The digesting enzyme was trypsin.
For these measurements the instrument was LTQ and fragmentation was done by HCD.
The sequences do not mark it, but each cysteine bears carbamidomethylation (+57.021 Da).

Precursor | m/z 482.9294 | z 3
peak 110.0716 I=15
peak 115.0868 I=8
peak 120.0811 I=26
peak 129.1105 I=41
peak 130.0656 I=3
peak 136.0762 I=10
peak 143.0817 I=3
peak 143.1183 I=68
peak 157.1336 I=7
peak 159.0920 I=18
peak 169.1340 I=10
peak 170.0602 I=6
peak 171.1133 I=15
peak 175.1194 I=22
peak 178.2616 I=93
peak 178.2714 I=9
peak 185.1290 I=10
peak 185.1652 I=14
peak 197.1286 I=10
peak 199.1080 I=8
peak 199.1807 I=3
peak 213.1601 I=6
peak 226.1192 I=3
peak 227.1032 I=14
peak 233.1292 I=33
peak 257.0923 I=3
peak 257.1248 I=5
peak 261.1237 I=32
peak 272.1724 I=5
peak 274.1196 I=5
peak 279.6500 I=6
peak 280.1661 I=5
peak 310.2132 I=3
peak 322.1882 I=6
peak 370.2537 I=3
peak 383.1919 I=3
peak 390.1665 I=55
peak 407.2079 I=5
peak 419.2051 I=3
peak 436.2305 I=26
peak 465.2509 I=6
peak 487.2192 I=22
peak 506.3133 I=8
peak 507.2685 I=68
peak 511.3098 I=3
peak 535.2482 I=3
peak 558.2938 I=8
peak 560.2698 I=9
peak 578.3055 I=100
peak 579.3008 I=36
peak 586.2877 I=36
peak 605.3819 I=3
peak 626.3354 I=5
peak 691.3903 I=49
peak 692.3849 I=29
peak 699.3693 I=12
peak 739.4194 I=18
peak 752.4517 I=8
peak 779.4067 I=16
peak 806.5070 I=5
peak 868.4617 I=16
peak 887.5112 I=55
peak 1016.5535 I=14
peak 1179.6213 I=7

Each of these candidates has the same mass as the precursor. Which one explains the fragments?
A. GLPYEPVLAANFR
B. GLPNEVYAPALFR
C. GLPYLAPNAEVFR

Option A: GLPYEPVLAANFR.

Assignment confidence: almost certain, 99%
Matched peaks: int(AA-CO) at 115.0868, Imm-F at 120.0811, Imm-Y at 136.0762, int(AA) at 143.0817, a(2) at 143.1183, int(LA-CO) at 157.1336, int(PV-CO) at 169.1340, b(2) at 171.1133, y(1) at 175.1194, int(LA) at 185.1290, int(VL-CO) at 185.1652, int(PV) at 197.1286, int(EP-CO) at 199.1080, int(VL) at 213.1601, int(EP) at 227.1032, int(PY-CO) at 233.1292, int(AAN) at 257.1248, int(PY) at 261.1237, int(PVL) at 310.2132, y(2) at 322.1882, int(PYE) at 390.1665, y(3)-NH3 at 419.2051, y(3) at 436.2305, int(PYEP) at 487.2192, y(4) at 507.2685, b(5) at 560.2698, y(5) at 578.3055, int(PYEPV) at 586.2877, y(6) at 691.3903, int(PYEPVL) at 699.3693, y(8) at 887.5112, y(9) at 1016.5535, y(10) at 1179.6213